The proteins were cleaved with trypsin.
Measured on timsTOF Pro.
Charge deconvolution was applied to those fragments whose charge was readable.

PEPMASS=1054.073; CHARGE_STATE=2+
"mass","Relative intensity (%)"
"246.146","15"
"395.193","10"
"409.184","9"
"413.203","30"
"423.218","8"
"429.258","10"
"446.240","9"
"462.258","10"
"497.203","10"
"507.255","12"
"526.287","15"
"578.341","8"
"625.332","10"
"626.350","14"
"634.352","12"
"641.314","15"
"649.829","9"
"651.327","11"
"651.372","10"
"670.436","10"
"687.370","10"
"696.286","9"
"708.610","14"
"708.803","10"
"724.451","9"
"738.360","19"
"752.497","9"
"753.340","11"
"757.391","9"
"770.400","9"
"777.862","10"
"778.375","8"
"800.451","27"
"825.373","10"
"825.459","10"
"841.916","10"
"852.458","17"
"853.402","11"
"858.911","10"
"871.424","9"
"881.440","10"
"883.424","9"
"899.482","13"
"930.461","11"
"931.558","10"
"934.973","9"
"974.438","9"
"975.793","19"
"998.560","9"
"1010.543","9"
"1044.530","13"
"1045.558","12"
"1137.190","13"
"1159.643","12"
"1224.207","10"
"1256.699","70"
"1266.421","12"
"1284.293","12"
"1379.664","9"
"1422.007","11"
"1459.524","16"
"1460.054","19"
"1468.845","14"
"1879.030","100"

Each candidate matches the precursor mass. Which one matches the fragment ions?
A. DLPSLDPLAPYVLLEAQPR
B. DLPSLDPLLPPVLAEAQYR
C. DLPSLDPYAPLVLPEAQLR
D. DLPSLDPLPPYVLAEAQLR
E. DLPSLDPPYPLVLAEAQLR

D, namely DLPSLDPLPPYVLAEAQLR. Count the b and y ions that match: 6 for A, 6 for B, 5 for C, 10 for D and 7 for E.

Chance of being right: 99%
Annotated peaks:
- y6, 687.370
- y7 +L, 800.451
- y10 +PYV, 1159.643
- y11 +P, 1256.699
- y17, 1879.030
- b4, 413.203
- b5 +L, 526.287
- b6 +D, 641.314
- b7 +P, 738.360
- b10 +LPP, 1045.558
- b4-H2O, 395.193